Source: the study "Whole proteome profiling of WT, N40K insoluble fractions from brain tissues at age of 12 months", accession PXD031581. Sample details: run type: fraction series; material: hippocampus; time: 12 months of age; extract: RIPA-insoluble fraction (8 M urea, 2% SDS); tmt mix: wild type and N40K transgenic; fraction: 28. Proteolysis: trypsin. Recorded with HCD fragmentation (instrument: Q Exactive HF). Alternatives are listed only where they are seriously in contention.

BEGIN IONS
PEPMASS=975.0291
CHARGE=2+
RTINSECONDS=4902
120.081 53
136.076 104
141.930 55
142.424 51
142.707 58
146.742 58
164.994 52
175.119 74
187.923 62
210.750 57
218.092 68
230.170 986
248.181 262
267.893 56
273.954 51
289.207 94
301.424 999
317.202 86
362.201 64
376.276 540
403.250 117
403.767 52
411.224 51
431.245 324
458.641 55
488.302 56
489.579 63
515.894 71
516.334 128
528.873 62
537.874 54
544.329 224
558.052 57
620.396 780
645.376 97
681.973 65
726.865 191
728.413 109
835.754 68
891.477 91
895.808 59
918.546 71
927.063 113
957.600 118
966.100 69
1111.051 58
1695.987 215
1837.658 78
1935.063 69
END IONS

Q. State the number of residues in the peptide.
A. Peptide length = 13 residues.

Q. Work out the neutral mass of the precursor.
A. Using (m/z − 1.00728) × 2, the mass is 1948.044 Da.

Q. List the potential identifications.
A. [+229.1629]-SNITM[+15.9949]YSSSLPFK[+229.1629]
P(correct): 0.99
Alternatives: none in contention

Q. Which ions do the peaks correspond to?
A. y1 376.276, y3 620.396, b1 317.202, b2 431.245, b3 544.329, b4 645.376, b5-64 728.413, b6-64 891.477, a1 289.207, a2 403.250, a3 516.334, immonium F 120.081, immonium Y 136.076, whole tag 230.170

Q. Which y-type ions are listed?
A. y1 and y3.

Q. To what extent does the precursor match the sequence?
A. Computed m/z 975.0263, giving +2.8 ppm error.

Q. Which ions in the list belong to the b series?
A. b1, b2, b3 and b4.

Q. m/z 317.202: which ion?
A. The identity of the m/z 317.202 peak is b1: the first residue (S), charge 1+.